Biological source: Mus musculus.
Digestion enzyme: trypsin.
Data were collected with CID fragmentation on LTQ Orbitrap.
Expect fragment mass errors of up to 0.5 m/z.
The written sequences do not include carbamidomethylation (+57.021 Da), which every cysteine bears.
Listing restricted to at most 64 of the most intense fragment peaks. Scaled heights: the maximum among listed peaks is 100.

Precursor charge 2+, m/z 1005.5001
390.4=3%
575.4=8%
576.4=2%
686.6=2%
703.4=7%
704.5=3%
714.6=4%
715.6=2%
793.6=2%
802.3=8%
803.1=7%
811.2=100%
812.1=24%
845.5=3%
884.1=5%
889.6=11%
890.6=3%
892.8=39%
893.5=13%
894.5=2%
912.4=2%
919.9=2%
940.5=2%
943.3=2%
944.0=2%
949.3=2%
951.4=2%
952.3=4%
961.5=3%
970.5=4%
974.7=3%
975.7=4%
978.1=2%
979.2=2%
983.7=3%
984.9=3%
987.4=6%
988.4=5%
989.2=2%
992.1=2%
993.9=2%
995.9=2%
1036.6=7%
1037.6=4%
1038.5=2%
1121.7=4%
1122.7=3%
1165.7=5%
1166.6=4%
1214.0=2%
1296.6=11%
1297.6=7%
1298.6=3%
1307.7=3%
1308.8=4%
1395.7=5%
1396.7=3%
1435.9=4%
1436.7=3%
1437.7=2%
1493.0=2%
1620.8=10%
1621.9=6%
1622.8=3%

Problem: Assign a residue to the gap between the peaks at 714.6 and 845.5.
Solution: The match is methionine (M): gap 130.9, residue mass 131.0.

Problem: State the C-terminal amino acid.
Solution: Residue: arginine (R).

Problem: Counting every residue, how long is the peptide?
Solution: A total of 16 residues.

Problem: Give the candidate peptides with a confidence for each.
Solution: ILYPQVMEFWQGQTNR [0.99]

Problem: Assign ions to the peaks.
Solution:
| m/z | ion |
|---|---|
| 575.4 | y5 |
| 576.4 | y5 isotope |
| 686.6 | a6 |
| 703.4 | y6 |
| 704.5 | y6 isotope |
| 714.6 | b6 |
| 715.6 | b6 isotope |
| 802.3 | y13-18(2+) or y13-17(2+) |
| 811.2 | y13(2+) |
| 845.5 | b7 |
| 889.6 | y7 |
| 890.6 | y7 isotope |
| 892.8 | y14(2+) |
| 974.7 | b8 |
| 1036.6 | y8 |
| 1037.6 | y8 isotope |
| 1121.7 | b9 |
| 1122.7 | b9 isotope |
| 1165.7 | y9 |
| 1166.6 | y9 isotope |
| 1296.6 | y10 |
| 1297.6 | y10 isotope |
| 1307.7 | b10 |
| 1395.7 | y11 |
| 1396.7 | y11 isotope |
| 1435.9 | b11 |
| 1436.7 | b11 isotope |
| 1620.8 | y13 |
| 1621.9 | y13 isotope |

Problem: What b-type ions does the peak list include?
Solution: b6, b7, b8, b9, b10 and b11.

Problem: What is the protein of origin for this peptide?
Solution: Pyridoxine-5'-phosphate oxidase (Pnpo, Q91XF0), residues 210 to 225.

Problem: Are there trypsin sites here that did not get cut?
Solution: None.

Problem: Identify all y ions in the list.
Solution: y5, y6, y7, y8, y9, y10, y11, y13 and y14.